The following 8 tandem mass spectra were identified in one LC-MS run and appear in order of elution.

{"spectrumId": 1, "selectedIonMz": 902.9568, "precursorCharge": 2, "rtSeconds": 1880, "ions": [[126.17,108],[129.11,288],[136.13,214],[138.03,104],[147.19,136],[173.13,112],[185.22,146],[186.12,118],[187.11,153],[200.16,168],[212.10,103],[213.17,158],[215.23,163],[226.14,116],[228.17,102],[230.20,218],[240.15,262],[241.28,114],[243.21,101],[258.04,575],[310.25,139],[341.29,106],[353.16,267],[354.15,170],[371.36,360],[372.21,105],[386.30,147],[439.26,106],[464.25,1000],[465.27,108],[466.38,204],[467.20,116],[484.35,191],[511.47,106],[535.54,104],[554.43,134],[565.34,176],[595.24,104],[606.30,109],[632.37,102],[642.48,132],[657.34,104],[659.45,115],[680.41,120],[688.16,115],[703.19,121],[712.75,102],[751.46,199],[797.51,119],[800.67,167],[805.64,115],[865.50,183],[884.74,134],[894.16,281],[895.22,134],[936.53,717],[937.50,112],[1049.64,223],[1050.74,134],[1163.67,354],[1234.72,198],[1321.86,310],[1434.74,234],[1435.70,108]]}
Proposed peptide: QEILSANIANADTPGYK (confidence 99%)
Assigned peaks:
y1-H2O: 129.11
Y immonium: 136.13
y1: 147.19
a2: 230.20
b2-H2O: 240.15
b2: 258.04
y2: 310.25
b3: 371.36
b3 isotope: 372.21
y4: 464.25
y4 isotope: 465.27
b4-H2O: 466.38
b4: 484.35
b5-NH3: 554.43
y5: 565.34
b6: 642.48
y6: 680.41
y7: 751.46
y8: 865.50
precursor-H2O++: 894.16
y9: 936.53
y9 isotope: 937.50
y10: 1049.64
y10 isotope: 1050.74
y11: 1163.67
y12: 1234.72
y13: 1321.86
y14: 1434.74
y14 isotope: 1435.70

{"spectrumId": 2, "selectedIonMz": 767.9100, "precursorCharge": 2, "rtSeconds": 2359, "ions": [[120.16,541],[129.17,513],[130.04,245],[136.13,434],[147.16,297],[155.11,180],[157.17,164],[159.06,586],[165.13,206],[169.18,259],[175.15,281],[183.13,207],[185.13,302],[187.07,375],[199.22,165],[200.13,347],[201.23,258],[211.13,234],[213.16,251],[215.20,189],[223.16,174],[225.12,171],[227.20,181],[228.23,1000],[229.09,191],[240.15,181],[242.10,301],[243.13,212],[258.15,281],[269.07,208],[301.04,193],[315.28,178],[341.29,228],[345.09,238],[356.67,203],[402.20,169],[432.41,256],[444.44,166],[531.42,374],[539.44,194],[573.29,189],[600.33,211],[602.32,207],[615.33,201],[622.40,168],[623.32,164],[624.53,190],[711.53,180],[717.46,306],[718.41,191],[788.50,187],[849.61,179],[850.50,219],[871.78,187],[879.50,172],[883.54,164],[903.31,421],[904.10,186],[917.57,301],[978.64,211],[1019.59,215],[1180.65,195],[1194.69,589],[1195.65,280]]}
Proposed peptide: INISEQEVNTIFK (confidence 99%)
Assigned peaks:
F immonium: 120.16
y1-H2O: 129.17
y1: 147.16
a2: 200.13
b2-NH3: 211.13
b2: 228.23
b3: 341.29
b5-H2O: 539.44
y5: 622.40
y12++: 711.53
y7: 850.50
y8: 978.64
y10: 1194.69
y10 isotope: 1195.65

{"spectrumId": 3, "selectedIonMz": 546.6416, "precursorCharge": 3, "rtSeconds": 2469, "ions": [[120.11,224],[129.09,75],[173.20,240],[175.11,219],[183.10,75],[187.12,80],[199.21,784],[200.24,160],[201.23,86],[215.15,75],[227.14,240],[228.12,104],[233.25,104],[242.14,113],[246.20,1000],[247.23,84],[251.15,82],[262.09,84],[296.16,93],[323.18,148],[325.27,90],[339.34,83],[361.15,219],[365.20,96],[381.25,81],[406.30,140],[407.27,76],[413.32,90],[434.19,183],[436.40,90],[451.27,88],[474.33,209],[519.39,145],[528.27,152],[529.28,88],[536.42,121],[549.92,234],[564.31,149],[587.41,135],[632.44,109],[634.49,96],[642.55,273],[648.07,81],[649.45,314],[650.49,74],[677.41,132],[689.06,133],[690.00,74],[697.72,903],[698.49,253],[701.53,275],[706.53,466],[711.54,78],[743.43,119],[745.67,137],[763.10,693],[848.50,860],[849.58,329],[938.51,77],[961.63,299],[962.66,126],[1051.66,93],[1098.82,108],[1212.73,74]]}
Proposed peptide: ILQANHIFNLLDAR (confidence 99%)
Assigned peaks:
F immonium: 120.11
y1: 175.11
a2: 199.21
b2: 227.14
y2: 246.20
b6++: 339.34
y3: 361.15
y4: 474.33
y9++: 549.92
y5: 587.41
y11++: 642.55
a6: 649.45
b6: 677.41
y6: 701.53
y12++: 706.53
y13++: 763.10
y7: 848.50
y7 isotope: 849.58
y8: 961.63
y8 isotope: 962.66
b9: 1051.66
y10: 1212.73

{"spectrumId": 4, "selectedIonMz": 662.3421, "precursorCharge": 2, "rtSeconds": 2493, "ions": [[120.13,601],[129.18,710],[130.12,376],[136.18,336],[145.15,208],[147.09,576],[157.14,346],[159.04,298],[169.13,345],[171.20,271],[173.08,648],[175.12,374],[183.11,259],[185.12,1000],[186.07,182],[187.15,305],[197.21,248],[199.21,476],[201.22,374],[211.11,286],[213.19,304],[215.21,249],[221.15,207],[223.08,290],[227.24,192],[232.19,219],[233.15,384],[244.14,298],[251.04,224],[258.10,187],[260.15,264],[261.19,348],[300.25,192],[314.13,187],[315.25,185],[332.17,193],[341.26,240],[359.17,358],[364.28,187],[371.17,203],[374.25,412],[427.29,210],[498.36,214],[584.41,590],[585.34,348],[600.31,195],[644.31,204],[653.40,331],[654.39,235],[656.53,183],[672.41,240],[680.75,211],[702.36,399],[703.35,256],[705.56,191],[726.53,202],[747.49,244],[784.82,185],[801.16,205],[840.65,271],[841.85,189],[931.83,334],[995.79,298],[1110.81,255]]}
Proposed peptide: QPFC(+57.02)DIGFVIK (confidence 90%)
Assigned peaks:
F immonium: 120.13
y1-H2O: 129.18
y1: 147.09
y2: 260.15
y3-H2O: 341.26
y3: 359.17
precursor-H2O++: 653.40

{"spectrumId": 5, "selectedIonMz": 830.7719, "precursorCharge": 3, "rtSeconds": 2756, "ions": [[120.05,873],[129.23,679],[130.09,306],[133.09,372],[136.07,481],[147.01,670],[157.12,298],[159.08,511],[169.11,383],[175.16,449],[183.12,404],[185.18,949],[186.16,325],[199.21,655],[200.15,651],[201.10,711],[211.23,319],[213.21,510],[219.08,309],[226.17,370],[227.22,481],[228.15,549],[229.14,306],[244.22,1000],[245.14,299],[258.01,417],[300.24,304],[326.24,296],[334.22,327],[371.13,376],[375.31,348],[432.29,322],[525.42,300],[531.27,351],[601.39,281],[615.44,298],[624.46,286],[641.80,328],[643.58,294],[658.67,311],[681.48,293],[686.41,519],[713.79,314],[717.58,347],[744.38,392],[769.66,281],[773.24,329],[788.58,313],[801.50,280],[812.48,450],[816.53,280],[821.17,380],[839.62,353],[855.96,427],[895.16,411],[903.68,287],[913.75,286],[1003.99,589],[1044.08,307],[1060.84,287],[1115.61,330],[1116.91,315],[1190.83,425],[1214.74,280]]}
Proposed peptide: SAVILINQGYHEVINYGFIDPK (confidence 90%)
Assigned peaks:
F immonium: 120.05
Y immonium: 136.07
y1: 147.01
b2: 159.08
y2-H2O: 226.17
y2: 244.22
b3: 258.01
b4: 371.13
y5-H2O: 601.39
b14++: 769.66
y7 or b8: 839.62
y17++: 1003.99
y18++: 1060.84
y19++: 1116.91

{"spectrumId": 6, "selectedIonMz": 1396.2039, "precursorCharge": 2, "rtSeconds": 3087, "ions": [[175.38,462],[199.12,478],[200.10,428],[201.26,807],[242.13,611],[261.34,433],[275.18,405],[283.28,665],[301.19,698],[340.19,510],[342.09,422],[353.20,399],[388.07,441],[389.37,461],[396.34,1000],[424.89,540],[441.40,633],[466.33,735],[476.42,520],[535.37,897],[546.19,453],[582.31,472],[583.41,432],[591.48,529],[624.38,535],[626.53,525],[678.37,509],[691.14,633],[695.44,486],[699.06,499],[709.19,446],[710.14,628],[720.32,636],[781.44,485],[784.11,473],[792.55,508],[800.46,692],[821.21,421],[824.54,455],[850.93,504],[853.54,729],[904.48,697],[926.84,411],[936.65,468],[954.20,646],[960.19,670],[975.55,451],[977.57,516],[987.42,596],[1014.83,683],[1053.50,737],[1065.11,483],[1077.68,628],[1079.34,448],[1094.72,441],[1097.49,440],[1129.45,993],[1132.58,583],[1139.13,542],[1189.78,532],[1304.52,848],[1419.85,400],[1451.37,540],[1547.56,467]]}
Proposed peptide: IAPGQLNNILGVNFQDNTTSLDSFGR (confidence 90%)
Assigned peaks:
y4: 466.33
y7: 781.44
y15++: 850.93
b9-NH3: 904.48
y10: 1097.49

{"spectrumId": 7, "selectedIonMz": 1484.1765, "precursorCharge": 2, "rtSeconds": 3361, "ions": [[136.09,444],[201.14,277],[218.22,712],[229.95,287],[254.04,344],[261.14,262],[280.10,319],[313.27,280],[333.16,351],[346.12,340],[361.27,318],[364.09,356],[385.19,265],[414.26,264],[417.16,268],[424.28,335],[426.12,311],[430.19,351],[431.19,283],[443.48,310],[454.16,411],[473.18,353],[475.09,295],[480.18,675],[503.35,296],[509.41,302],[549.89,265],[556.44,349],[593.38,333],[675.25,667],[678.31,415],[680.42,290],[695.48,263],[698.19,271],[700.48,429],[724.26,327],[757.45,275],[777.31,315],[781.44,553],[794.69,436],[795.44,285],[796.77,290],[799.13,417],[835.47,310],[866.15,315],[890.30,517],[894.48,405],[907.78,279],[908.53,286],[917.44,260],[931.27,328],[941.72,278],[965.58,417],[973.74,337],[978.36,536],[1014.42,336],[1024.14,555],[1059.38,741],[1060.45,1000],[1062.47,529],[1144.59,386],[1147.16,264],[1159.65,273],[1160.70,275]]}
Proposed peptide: GIMGYTEDEVVSTDFNGEELTSIFDAK (confidence 90%)
Assigned peaks:
Y immonium: 136.09
y2-NH3: 201.14
y2: 218.22
y3: 333.16
y4: 480.18
y5: 593.38
y6: 680.42
y7: 781.44
y8: 894.48
b9-H2O: 978.36

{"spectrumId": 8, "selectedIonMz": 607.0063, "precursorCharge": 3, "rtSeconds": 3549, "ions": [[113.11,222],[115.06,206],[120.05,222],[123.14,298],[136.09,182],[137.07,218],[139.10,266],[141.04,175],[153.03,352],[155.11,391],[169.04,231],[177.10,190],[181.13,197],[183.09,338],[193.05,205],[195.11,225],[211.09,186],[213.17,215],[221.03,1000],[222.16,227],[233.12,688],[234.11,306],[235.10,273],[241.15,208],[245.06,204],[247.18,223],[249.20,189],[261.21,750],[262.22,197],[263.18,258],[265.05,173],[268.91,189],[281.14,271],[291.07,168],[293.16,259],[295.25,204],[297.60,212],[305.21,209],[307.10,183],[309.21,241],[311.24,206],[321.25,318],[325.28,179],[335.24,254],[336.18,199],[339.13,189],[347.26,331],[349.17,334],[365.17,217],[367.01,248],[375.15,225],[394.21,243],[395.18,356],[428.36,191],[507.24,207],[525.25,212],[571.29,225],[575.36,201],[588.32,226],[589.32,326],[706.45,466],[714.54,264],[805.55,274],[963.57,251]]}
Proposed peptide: IFLPGVGTASAVMDLLSK (confidence 90%)
Assigned peaks:
F immonium: 120.05
a2: 233.12
b2: 261.21
y3: 347.26
y5: 575.36
y6: 706.45
y7: 805.55
y9: 963.57

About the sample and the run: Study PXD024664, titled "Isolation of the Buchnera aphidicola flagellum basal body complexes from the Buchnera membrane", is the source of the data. Organism of origin: Buchnera aphidicola str. APS (Acyrthosiphon pisum). Conditions of this sample: strain: APS (symbiont of Acyrthosiphon pisum); material: Buchnera cells isolated from pea aphids; host: Acyrthosiphon pisum line LSR1, 4th instar. The peptides result from digestion with trypsin. Spectrometer: Orbitrap Fusion. Low-resolution MS/MS; allow 0.5 m/z on fragment masses.